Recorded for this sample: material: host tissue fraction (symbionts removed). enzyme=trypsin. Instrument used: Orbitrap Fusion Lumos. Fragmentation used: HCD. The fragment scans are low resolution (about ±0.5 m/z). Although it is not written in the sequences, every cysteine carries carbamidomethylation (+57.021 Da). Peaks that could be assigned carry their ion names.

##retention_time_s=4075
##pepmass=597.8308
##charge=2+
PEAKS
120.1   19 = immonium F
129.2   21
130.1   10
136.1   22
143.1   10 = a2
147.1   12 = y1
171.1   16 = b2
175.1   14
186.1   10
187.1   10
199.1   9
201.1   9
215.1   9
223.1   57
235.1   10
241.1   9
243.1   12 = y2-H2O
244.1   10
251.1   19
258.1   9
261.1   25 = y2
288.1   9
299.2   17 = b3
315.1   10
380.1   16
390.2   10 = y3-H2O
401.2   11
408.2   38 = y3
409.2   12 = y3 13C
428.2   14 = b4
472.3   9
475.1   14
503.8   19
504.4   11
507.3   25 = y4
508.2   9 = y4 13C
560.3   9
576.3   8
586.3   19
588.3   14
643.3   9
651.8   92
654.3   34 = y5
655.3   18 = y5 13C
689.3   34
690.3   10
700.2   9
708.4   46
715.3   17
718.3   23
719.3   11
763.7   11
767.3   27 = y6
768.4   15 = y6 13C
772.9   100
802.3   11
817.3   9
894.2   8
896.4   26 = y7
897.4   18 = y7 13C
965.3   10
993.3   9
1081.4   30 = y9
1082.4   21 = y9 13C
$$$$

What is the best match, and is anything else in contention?
LGQELFVFNK
Estimated probability: 0.99
Runners-up: nothing close

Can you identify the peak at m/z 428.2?
m/z: 428.2 | Ion: b4 | Description: the first 4 residues (LGQE), charge 1+

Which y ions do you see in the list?
y1, y2, y3, y4, y5, y6, y7 and y9.